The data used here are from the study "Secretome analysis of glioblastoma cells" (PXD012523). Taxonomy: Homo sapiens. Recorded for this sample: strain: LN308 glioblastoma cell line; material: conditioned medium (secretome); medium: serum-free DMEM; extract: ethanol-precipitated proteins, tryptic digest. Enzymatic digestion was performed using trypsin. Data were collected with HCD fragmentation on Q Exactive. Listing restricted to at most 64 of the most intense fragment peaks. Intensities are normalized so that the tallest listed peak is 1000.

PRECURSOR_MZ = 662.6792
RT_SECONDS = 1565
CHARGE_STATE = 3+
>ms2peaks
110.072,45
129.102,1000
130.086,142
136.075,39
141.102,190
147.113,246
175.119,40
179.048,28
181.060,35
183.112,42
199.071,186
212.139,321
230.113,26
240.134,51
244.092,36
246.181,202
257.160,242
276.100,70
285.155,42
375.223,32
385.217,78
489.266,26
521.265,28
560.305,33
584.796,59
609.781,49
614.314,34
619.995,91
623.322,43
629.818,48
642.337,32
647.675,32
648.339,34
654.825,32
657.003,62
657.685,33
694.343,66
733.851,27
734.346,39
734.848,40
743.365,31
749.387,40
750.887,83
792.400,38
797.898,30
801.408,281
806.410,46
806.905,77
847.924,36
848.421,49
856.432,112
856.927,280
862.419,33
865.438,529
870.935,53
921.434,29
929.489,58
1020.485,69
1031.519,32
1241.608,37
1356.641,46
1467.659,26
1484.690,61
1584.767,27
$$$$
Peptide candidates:
* [Carbamidomethyl]-AKQTLENERGELANEVK	0.80
Labelled peaks: y1-H2O+ (129.102), y1-NH3+ (130.086), y1+ (147.113), int(QT) (230.113), b2-NH3+ (240.134), int(EN) (244.092), y2+ (246.181), b2+ (257.160), y3+ (375.223), b3+ (385.217), y4+ (489.266), y5+ (560.305), y16+++ (619.995), y11++ (629.818), parent-NH3+++ (657.003), y12++ (694.343), b13++ (749.387), y13++ (750.887), y14-H2O++ (792.400), b14-NH3++ (797.898), y14++ (801.408), b14++ (806.410), b14++ M+1 (806.905), y15-H2O++ (856.432), y15-NH3++ (856.927), b15-NH3++ (862.419), y15++ (865.438), b15++ (870.935), y16++ (929.489), y11-NH3+ (1241.608)